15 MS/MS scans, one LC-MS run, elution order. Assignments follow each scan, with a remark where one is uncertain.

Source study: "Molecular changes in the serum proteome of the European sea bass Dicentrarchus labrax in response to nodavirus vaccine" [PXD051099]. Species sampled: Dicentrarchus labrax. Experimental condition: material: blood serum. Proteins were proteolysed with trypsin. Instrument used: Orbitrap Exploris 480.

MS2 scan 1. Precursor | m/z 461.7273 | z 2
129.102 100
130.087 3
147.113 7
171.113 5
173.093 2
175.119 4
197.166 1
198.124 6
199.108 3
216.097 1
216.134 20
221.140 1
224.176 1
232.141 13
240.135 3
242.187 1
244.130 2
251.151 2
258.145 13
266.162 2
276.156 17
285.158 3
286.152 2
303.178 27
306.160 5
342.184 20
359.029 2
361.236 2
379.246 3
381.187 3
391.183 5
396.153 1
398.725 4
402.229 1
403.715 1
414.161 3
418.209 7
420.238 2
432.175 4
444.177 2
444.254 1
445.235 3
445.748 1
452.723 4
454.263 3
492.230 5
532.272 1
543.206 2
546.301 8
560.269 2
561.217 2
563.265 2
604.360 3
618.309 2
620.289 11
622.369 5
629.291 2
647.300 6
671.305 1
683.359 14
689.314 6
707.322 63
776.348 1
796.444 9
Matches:
- SKSGATDEK, probability 99%
Chemical formula: C36H63N11O17
Precursor neutral mass: 921.440 Da
Fragment assignments: 129.102 = y1-H2O, 130.087 = y1-NH3, 147.113 = y1, 173.093 = AT internal, 198.124 = b2-H2O, 199.108 = b2-NH3, 216.097 = SGA internal, 216.134 = b2, 258.145 = y2-H2O, 276.156 = y2, 285.158 = b3-H2O, 391.183 = y3, 418.209 = y8++, 452.723 = precursor-H2O++, 492.230 = y4, 532.272 = b6, 563.265 = y5, 620.289 = y6, 629.291 = b7-H2O, 647.300 = b7, 689.314 = y7-H2O, 707.322 = y7, 776.348 = b8

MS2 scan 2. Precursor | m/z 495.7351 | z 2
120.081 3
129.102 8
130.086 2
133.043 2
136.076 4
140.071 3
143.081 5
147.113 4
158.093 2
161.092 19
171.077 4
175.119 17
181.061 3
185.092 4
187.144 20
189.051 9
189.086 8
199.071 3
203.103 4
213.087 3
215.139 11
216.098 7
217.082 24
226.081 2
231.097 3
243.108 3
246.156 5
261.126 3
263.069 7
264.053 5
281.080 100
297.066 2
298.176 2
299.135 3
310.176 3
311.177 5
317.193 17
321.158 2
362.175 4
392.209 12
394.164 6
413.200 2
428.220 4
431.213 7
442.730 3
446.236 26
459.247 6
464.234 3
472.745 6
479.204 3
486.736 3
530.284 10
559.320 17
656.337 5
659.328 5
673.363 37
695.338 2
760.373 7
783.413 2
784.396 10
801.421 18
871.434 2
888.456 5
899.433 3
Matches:
- ETTEAFHR, probability 90%
Chemical formula: C42H63N13O15
Precursor neutral mass: 989.456 Da
Fragment assignments: 120.081 = immonium F, 158.093 = y1-NH3, 175.119 = y1, 203.103 = a2, 213.087 = b2-H2O, 231.097 = b2, 321.158 = y5-H2O++, 431.213 = y7++, 459.247 = y3, 486.736 = precursor-H2O++, 530.284 = y4, 659.328 = y5, 760.373 = y6
Probable second peptide in the scan: TSQNLEAAR/2 at m/z 495.25, with 189.086 = b2, 246.156 = y2, 317.193 = y3, 446.236 = y4, 559.320 = y5, 673.363 = y6, 801.421 = y7, 888.456 = y8

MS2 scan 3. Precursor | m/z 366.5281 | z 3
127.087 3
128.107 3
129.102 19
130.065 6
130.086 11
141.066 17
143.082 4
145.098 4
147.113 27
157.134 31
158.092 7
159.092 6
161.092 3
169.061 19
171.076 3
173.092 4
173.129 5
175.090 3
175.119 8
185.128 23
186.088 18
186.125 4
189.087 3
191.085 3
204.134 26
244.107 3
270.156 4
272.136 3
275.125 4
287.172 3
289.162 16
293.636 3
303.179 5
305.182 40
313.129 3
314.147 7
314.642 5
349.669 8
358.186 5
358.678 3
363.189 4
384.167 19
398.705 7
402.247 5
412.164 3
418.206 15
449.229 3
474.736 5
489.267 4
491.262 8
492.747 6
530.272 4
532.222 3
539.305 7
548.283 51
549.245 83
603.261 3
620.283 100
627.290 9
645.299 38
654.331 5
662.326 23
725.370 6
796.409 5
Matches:
- LSTAADHVGAR, probability 90%
Chemical formula: C45H76N16O16
Precursor neutral mass: 1096.562 Da
Fragment assignments: 158.092 = y1-NH3, 173.129 = a2, 175.119 = y1, 270.156 = y5++, 303.179 = y3, 363.189 = y7++, 398.705 = y8++, 402.247 = y4, 449.229 = y9++, 492.747 = y10++, 539.305 = y5, 654.331 = y6, 725.370 = y7, 796.409 = y8
Probable second peptide in the scan: ANGWTGK/2 at m/z 367.19, with 147.113 = y1, 186.088 = b2, 204.134 = y2, 305.182 = y3, 491.262 = y4, 548.283 = y5, 662.326 = y6

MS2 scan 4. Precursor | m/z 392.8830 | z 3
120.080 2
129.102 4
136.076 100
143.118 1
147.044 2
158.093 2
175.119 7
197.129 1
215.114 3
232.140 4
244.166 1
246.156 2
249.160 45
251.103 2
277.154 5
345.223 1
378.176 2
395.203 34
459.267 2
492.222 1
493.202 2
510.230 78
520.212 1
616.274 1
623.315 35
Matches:
- AKEFIENVAR, probability 85%
- GSNGM[+15.9949]LRVLGR with an M+1 precursor, probability 5%
More than one peptide fits the precursor and some of the fragments.
Chemical formula: C52H85N15O16
Precursor neutral mass: 1175.627 Da
Fragment assignments (top candidate): 120.080 = immonium F, 158.093 = y1-NH3, 175.119 = y1, 246.156 = y2, 345.223 = y3, 459.267 = y4

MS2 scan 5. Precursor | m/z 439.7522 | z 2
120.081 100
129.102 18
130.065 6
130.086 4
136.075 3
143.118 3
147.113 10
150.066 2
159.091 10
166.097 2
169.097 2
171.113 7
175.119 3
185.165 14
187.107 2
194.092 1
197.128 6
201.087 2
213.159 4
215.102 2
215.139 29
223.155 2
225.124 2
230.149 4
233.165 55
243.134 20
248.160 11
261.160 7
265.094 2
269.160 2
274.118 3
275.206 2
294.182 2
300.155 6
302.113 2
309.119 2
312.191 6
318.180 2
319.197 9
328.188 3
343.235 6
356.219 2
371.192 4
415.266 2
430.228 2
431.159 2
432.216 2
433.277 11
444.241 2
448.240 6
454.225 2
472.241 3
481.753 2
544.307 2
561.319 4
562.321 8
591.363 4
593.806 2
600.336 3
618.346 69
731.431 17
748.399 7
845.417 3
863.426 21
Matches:
- FLGLEATK, probability 99%
Chemical formula: C41H67N9O12
Precursor neutral mass: 877.490 Da
Fragment assignments: 120.081 = immonium F, 129.102 = y1-H2O, 130.086 = y1-NH3, 143.118 = LG-CO internal, 147.113 = y1, 171.113 = LG internal, 201.087 = EA internal, 230.149 = y2-H2O, 233.165 = a2, 248.160 = y2, 261.160 = b2, 300.155 = GLE internal, 318.180 = b3, 319.197 = y3, 371.192 = GLEA internal, 430.228 = y4-H2O, 448.240 = y4, 561.319 = y5, 600.336 = y6-H2O, 618.346 = y6, 731.431 = y7
Probable second peptide in the scan: IELVDWEGTKK/3 at m/z 439.91, with 243.134 = b2, 275.206 = y2, 356.219 = b3, 433.277 = y4, 562.321 = y5, 748.399 = y6, 863.426 = y7

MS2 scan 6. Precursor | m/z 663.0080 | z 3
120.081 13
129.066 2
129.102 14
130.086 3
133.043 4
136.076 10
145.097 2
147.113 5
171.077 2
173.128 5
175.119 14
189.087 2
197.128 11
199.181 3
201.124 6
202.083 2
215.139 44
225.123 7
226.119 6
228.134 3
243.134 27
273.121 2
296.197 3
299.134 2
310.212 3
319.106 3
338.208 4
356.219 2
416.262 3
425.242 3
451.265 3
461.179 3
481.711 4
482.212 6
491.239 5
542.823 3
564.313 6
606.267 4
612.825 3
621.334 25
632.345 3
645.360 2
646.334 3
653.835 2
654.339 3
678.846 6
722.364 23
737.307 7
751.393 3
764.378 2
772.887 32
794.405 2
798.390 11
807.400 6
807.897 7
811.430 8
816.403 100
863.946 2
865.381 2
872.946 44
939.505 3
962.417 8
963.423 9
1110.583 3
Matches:
- ELISTSDNPERISELQR, probability 99%
Chemical formula: C82H139N25O32
Precursor neutral mass: 1986.002 Da
Fragment assignments: 171.077 = ST-H2O internal, 173.128 = IS-CO internal, 175.119 = y1, 189.087 = ST internal, 201.124 = IS internal, 215.139 = a2, 225.123 = b2-H2O, 243.134 = b2, 338.208 = b3-H2O, 356.219 = b3, 416.262 = y3, 425.242 = b4-H2O, 451.265 = y7++, 564.313 = y9++, 612.825 = y10-NH3++, 621.334 = y10++, 678.846 = y11++, 722.364 = y12++, 764.378 = y13-NH3++, 772.887 = y13++, 807.400 = y14-H2O++, 807.897 = y14-NH3++, 816.403 = y14++, 863.946 = y15-H2O++, 872.946 = y15++, 1110.583 = y9-NH3
Probable second peptide in the scan: EKM[+15.9949]IVQFEPQMDGC[+57.0215]VR/3 at m/z 661.64, with 491.239 = y4, 606.267 = y5, 737.307 = y6, 962.417 = y8

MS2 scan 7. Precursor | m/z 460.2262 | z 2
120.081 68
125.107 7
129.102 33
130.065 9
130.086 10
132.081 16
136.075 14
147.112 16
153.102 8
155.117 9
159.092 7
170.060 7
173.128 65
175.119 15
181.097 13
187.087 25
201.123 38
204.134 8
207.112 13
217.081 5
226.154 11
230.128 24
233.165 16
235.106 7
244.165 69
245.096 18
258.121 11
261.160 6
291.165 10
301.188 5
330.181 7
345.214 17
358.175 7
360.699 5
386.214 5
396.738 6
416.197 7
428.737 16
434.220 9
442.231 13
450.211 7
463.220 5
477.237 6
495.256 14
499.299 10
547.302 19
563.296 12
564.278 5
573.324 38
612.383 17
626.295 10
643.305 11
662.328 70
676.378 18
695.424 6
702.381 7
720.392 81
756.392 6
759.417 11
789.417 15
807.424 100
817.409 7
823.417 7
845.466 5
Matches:
- AWDIC[+57.0215]VR, probability 90%
Chemical formula: C40H62N12O11S
Precursor neutral mass: 918.438 Da
Fragment assignments: 159.092 = immonium W, 175.119 = y1, 230.128 = a2, 258.121 = b2, 416.197 = y6-NH3++, 434.220 = y3, 547.302 = y4, 662.328 = y5

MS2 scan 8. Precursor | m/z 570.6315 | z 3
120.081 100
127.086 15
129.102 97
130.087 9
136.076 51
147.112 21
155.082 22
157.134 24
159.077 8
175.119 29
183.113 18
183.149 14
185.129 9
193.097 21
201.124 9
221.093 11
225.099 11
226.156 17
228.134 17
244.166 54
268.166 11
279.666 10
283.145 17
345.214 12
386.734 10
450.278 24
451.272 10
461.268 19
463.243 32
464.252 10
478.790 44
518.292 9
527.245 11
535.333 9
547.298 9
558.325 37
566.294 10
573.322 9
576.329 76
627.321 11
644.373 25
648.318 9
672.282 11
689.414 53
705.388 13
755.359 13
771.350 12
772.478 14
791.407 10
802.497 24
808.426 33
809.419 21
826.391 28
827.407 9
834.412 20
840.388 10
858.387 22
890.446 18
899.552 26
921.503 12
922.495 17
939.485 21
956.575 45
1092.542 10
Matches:
- LNYKVEEEFPNLSK, probability 90%
Chemical formula: C78H120N18O25
Precursor neutral mass: 1708.873 Da
Fragment assignments: 120.081 = immonium F, 129.102 = y1-H2O, 130.087 = y1-NH3, 136.076 = immonium Y, 147.112 = y1, 228.134 = b2, 279.666 = y5++, 461.268 = y4, 558.325 = y5, 705.388 = y6, 1092.542 = y9

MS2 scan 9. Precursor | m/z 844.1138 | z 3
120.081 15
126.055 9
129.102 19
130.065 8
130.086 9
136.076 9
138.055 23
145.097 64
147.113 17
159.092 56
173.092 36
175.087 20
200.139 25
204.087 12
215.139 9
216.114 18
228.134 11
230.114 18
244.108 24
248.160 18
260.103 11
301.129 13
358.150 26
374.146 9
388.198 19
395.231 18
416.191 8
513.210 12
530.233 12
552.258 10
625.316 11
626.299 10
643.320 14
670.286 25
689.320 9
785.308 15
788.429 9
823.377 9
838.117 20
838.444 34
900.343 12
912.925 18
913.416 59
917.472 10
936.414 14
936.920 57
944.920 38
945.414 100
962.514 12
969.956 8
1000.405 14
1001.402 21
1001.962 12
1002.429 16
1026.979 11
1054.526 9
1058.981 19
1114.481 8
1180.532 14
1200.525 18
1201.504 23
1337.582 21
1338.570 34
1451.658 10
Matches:
- EIGGHLAILTTIEQHEAVEKEGR, probability 60%
Precursor neutral mass: 2529.320 Da
Fragment assignments: 215.139 = a2, 788.429 = y7, 838.117 = precursor-H2O+++, 838.444 = precursor-NH3+++, 917.472 = y8, 962.514 = y17++, 1054.526 = y9

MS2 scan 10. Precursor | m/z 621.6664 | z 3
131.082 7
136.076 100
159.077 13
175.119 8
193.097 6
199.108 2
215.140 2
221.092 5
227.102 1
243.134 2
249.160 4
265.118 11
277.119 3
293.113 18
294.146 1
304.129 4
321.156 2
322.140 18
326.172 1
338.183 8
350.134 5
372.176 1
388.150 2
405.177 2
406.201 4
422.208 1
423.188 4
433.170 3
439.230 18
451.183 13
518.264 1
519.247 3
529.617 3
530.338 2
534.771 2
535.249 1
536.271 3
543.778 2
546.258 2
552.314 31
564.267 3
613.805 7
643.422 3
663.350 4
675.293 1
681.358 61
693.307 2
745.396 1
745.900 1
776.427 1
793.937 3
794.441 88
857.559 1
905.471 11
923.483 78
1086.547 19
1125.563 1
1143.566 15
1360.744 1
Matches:
- LYPEDGETTTILNIKR, probability 99%
Chemical formula: C82H135N21O28
Precursor neutral mass: 1861.977 Da
Fragment assignments: 136.076 = immonium Y, 175.119 = y1, 249.160 = a2, 529.617 = y14+++, 530.338 = y4, 643.422 = y5, 675.293 = b6, 745.396 = y13++, 745.900 = y13++ 13C, 793.937 = y14++, 857.559 = y7, 1360.744 = y12

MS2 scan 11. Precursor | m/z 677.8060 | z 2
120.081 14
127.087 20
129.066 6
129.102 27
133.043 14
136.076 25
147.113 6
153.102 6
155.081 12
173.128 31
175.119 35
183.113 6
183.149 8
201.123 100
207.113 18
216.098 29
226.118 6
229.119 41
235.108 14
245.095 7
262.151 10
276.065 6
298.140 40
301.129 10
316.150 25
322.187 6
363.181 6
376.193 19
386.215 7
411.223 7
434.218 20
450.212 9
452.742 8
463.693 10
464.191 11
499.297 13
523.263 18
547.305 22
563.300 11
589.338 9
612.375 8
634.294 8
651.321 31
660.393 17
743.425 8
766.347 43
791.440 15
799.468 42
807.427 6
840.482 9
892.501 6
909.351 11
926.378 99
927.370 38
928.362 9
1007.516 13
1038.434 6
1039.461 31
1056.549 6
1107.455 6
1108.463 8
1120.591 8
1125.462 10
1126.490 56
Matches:
- DLSLC[+57.0215]DQFNSR, probability 99%
Chemical formula: C55H87N17O21S
Precursor neutral mass: 1353.597 Da
Fragment assignments: 120.081 = immonium F, 133.043 = immonium C(cam), 175.119 = y1, 201.123 = a2, 229.119 = b2, 262.151 = y2, 276.065 = C[+57.0215]D internal, 298.140 = b3-H2O, 316.150 = b3, 376.193 = y3, 411.223 = b4-H2O, 463.693 = y7++, 464.191 = y7++ 13C, 523.263 = y4, 634.294 = y5-NH3, 651.321 = y5, 766.347 = y6, 909.351 = y7-NH3, 926.378 = y7, 1039.461 = y8, 1126.490 = y9
Probable second peptide in the scan: GPQYYHYESPM[+15.9949]ILAMGR/3 at m/z 676.98, with 155.081 = b2, 363.181 = y3, 434.218 = y4, 547.305 = y5, 1038.434 = b8, 1125.462 = b9

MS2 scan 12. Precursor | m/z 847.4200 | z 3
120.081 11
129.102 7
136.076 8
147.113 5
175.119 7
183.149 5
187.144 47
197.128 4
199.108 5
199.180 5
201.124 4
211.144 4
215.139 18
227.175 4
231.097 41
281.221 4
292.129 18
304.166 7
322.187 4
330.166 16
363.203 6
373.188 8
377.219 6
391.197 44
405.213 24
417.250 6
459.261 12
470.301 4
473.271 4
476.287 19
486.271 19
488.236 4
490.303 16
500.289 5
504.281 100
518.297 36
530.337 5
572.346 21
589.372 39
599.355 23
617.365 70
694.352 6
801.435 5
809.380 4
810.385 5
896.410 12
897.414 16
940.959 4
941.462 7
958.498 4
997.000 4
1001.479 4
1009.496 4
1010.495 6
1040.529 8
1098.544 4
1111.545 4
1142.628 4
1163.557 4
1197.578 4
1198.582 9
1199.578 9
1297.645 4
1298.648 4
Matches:
- TLMDPIITEYYAKHTADMDALK, probability 60%
Precursor neutral mass: 2539.238 Da
Fragment assignments: 129.102 = y1-H2O, 136.076 = immonium Y, 147.113 = y1, 187.144 = a2, 197.128 = b2-H2O, 215.139 = b2, 373.188 = y7-H2O++, 1001.479 = y9, 1040.529 = y18++, 1111.545 = y10-H2O, 1163.557 = y20++, 1197.578 = b21++

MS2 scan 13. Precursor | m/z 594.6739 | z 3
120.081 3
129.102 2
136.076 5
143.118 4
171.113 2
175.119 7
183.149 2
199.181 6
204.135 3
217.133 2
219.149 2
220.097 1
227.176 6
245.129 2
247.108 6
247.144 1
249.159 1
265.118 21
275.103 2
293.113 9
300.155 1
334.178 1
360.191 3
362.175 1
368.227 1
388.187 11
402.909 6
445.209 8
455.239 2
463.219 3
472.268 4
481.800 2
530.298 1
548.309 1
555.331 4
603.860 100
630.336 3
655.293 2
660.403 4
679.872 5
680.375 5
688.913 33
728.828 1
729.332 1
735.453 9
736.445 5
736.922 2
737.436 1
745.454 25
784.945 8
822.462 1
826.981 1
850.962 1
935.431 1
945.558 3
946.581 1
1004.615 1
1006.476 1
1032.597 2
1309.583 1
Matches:
- EYLGIPFARPPVGPLR, probability 99%
Chemical formula: C85H132N22O20
Precursor neutral mass: 1781.000 Da
Fragment assignments: 120.081 = immonium F, 136.076 = immonium Y, 143.118 = LG-CO internal, 171.113 = LG internal, 175.119 = y1, 217.133 = PF-CO internal, 245.129 = PF internal, 265.118 = a2, 275.103 = b2-H2O, 293.113 = b2, 334.178 = YLG internal, 368.227 = y7++, 388.187 = b3-H2O, 445.209 = b4-H2O, 463.219 = b4, 472.268 = PFAR internal, 481.800 = y9++, 555.331 = y10++, 603.860 = y11++, 660.403 = y12++, 688.913 = y13++, 735.453 = y7, 745.454 = y14++, 826.981 = y15++, 945.558 = y9-NH3

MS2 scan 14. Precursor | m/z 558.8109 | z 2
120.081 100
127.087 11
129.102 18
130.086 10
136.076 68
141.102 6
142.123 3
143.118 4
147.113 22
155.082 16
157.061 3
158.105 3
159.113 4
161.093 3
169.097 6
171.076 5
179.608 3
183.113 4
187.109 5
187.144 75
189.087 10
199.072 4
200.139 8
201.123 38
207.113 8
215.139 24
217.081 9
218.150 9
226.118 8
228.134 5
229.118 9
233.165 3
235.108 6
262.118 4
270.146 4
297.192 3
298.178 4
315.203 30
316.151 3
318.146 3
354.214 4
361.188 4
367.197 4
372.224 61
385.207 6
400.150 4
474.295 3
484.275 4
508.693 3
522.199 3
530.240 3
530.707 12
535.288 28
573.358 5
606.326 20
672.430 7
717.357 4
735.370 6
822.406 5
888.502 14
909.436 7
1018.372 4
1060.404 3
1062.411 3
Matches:
- DLSEVVDVLK, probability 90%
Chemical formula: C49H85N11O18
Precursor neutral mass: 1115.607 Da
Fragment assignments: 129.102 = y1-H2O, 130.086 = y1-NH3, 147.113 = y1, 201.123 = a2, 229.118 = b2, 316.151 = b3, 474.295 = y4, 573.358 = y5, 672.430 = y6, 888.502 = y8

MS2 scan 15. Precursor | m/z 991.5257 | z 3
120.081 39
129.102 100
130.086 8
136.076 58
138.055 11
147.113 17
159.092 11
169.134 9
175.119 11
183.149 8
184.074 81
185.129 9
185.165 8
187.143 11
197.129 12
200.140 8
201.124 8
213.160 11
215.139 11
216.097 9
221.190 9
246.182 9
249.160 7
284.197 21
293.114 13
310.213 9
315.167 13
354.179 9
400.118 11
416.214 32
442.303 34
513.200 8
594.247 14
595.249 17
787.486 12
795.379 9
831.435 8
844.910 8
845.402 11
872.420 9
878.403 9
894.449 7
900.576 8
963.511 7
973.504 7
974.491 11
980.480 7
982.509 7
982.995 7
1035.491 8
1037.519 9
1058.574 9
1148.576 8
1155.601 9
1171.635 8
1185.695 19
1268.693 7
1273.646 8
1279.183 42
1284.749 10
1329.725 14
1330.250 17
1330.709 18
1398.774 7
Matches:
- DAKTPEEIRDGFTEVVGDLLMTLPVVK, probability 90%
Chemical formula: C132H218N32O43S
Precursor neutral mass: 2971.555 Da
Fragment assignments: 120.081 = immonium F, 129.102 = y1-H2O, 130.086 = y1-NH3, 147.113 = y1, 246.182 = y2, 310.213 = LPV internal, 315.167 = b3, 416.214 = b4, 442.303 = y4, 787.486 = y7, 795.379 = b14++, 844.910 = b15++, 894.449 = b16++, 980.480 = b18++, 1185.695 = y11, 1279.183 = y23++, 1284.749 = y12, 1329.725 = y24++